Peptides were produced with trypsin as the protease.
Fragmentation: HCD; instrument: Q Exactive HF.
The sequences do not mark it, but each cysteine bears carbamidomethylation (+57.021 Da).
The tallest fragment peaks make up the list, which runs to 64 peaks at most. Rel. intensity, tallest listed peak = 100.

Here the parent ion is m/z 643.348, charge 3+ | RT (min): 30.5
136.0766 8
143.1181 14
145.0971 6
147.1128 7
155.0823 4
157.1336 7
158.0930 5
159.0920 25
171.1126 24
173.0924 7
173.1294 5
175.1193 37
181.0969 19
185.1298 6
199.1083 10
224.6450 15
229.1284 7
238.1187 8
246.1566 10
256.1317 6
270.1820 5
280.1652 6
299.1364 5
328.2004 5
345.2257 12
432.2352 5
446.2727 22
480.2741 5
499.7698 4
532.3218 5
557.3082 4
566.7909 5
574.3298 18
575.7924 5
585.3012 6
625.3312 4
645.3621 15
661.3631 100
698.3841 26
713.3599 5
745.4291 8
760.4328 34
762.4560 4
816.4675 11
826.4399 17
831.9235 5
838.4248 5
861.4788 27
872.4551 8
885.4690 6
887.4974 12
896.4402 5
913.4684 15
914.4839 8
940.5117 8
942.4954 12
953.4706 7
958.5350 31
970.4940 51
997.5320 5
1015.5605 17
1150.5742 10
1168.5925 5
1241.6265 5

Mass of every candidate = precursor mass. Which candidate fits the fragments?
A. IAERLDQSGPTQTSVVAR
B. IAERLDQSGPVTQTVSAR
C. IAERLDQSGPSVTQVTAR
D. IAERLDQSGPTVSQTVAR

The answer is D, IAERLDQSGPTVSQTVAR. Matching the b and y ions to the spectrum gives 14 for A, 12 for B, 13 for C and 17 for D.

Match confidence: 0.99
Peak identities: 143.1181 int(VA-CO), 155.0823 int(GP), 157.1336 a2, 158.0930 y1-NH3, 171.1126 int(VA), 175.1193 y1, 181.0969 int(PT-H2O), 185.1298 b2, 199.1083 int(PT), 229.1284 y2-NH3, 238.1187 int(GPT-H2O), 246.1566 y2, 256.1317 int(GPT), 328.2004 y3-NH3, 345.2257 y3, 446.2727 y4, 499.7698 y10-NH3++, 557.3082 y5-NH3, 574.3298 y5, 575.7924 b11-H2O++, 625.3312 b12-H2O++, 661.3631 y6, 698.3841 b6, 760.4328 y7, 826.4399 b7, 861.4788 y8, 872.4551 y16++, 896.4402 b8-NH3, 913.4684 b8, 940.5117 y9-H2O, 942.4954 a9, 953.4706 b9-NH3, 958.5350 y9, 970.4940 b9, 997.5320 y10-H2O, 1015.5605 y10, 1150.5742 b11-H2O, 1168.5925 b11